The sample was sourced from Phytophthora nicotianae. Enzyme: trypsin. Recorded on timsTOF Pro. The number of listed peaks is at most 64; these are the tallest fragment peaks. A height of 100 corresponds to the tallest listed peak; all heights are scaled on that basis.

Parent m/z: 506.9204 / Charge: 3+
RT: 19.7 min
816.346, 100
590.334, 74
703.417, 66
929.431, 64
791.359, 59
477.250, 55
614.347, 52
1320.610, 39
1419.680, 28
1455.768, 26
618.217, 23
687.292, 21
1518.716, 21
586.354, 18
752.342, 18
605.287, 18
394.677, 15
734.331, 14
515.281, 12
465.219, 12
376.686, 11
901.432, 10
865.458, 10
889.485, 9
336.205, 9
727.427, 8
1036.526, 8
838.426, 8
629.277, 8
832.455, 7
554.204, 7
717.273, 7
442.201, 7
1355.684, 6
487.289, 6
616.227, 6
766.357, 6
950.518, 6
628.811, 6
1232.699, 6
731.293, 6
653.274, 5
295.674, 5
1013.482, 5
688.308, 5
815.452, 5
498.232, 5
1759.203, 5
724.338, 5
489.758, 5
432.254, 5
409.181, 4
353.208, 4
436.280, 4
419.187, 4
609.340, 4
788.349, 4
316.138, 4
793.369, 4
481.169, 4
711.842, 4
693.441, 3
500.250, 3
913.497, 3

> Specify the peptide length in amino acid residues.
13 amino acid residues.

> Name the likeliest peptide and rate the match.
#1 VVHM(+15.99)M(+15.99)GELLGWSK, 99%

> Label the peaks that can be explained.
295.674 (y5++), 336.205 (b3), 465.219 (b8++), 477.250 (y4), 590.334 (y5), 687.292 (b6), 703.417 (y6), 752.342 (b7-CH4SO), 788.349 (a7), 816.346 (b7), 832.455 (y7), 889.485 (y8), 901.432 (a8), 929.431 (b8), 1036.526 (y9), 1320.610 (y11), 1355.684 (y12-CH4SO), 1419.680 (y12)

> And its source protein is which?
Glycerol-3-phosphate dehydrogenase (AM587_10005591, W2GX94), residues 584 to 596.

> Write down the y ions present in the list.
y4, y5, y6, y7, y8, y9, y11 and y12.

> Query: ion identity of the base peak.
Peak at m/z 816.346, assigned b7: the first 7 residues (VVHMMGE), charge 1+.